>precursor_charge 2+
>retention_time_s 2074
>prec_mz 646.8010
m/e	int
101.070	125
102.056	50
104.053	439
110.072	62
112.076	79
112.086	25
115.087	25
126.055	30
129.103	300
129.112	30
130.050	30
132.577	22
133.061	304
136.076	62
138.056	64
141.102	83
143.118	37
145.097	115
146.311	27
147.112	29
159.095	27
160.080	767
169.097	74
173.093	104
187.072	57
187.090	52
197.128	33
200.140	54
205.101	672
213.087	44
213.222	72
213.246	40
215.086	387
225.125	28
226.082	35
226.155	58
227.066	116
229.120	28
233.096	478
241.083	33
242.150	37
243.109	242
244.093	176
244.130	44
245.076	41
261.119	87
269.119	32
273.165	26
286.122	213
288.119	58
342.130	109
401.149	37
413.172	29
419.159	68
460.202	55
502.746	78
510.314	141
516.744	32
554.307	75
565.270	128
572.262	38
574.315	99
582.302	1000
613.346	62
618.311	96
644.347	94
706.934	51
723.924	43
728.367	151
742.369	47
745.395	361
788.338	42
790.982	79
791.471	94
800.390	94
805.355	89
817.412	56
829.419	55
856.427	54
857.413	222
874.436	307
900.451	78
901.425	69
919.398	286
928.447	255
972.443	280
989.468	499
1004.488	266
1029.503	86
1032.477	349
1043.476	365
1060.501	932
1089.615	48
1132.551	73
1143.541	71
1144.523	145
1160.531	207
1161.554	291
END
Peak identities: 101.070 Q immonium, 102.056 E immonium, 104.053 M immonium, 112.086 R-NH3 immonium, 129.112 R immonium, 133.061 y(1), 145.097 internal-TA-CO, 173.093 internal-TA, 187.072 internal-AD, 205.101 a(2), 215.086 b(2)-H2O, 227.066 internal-DE-H2O, 233.096 b(2), 242.150 internal-LQ, 243.109 y(2)-H2O, 244.093 y(2)-NH3, 245.076 internal-DE, 261.119 y(2), 286.122 b(3)-H2O, 288.119 internal-TAD, 401.149 b(4)-H2O, 419.159 b(4), 460.202 b(8)^2, 516.744 b(9)^2, 572.262 b(10)-NH3^2, 644.347 y(5), 728.367 y(6)-NH3, 745.395 y(6), 805.355 b(7), 856.427 y(7)-H2O, 857.413 y(7)-NH3, 874.436 y(7), 919.398 b(8), 972.443 y(8)-NH3, 989.468 y(8), 1004.488 a(9), 1032.477 b(9), 1043.476 y(9)-NH3, 1060.501 y(9), 1143.541 y(10)-H2O, 1144.523 y(10)-NH3, 1160.531 b(10), 1161.554 y(10)
Possible identities:
1. MTADETRNLQN - 99%
Mods: none; Molecular formula: C50H85N17O21S; Error: +3.7 ppm; Bonds covered: 10 of 10; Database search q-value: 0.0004; From protein: CD44 antigen (CD44, P16070); Position in protein: 725-735; Protein's organism: Homo sapiens; Neutral mass: 1291.587 Da; Residues the ladder does not order: none

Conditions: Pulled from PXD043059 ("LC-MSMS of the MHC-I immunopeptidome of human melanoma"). The sample comes from Homo sapiens. The sample: extract: MHC class I immunoprecipitated peptides. Measurement was carried out with no protease digestion. What were the spectra measured on? orbitrap.